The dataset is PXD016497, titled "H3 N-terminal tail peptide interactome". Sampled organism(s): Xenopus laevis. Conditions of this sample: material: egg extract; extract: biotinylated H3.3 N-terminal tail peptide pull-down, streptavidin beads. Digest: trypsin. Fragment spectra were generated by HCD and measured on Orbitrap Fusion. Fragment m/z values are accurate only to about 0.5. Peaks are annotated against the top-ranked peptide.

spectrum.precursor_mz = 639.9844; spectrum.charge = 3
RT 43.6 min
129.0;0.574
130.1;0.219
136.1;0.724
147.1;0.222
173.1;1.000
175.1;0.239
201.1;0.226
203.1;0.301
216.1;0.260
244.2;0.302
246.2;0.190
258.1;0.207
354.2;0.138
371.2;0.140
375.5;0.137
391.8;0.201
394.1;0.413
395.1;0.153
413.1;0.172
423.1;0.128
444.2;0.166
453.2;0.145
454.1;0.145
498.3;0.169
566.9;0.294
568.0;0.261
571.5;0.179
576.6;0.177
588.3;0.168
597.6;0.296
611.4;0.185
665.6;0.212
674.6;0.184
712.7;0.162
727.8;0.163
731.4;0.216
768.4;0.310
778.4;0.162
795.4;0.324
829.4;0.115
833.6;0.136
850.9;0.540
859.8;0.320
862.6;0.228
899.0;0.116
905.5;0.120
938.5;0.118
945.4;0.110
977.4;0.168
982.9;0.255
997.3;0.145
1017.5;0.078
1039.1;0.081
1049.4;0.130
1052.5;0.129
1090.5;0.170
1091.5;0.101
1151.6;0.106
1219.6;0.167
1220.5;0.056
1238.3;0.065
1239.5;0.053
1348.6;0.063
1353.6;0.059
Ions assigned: 173.1 -> a2 | 175.1 -> y1 | 201.1 -> b2 | 571.5 -> b5 | 674.6 -> y11^2+ | 795.4 -> y13^2+ | 859.8 -> y14^2+ | 862.6 -> y7 | 977.4 -> y8 | 1090.5 -> y9 | 1091.5 -> y9 iso1 | 1219.6 -> y10 | 1220.5 -> y10 iso1
Possible sequences: {"SIKEIQELDQDDESLR": "98%"}
Calculated monoisotopic mass: 1916.9327 Da | Precursor error: -0.7 ppm | Share of listed intensity explained: 25% | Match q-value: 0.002 | Observed mass: 1916.931 Da | Order not fixed by the main ion series: S1-I2, E4-I5, Q10-L15